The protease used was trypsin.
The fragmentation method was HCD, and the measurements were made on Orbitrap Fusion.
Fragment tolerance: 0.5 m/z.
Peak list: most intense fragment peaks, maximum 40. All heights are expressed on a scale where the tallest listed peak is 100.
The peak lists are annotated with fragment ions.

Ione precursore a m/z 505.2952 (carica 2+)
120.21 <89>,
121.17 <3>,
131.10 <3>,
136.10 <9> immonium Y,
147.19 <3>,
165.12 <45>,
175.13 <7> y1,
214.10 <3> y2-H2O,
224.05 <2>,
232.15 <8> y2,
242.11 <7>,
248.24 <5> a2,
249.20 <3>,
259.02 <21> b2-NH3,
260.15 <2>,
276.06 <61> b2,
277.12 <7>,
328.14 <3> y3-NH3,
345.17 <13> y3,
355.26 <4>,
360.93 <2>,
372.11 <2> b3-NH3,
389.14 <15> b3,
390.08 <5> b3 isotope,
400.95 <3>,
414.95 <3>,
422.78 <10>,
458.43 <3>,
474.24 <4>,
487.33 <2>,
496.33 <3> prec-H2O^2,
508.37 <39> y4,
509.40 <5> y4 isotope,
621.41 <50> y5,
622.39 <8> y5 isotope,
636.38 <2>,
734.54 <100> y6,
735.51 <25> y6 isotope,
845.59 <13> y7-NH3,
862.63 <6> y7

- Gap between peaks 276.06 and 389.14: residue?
  It works out to 113.08, which fits leucine or isoleucine (L/I) (residue mass 113.08).

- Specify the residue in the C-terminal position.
  Arginine, i.e. R.

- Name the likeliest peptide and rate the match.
  FQLLYLGR
How sure: firm

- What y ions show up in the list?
  y1, y2, y3, y4, y5, y6 and y7.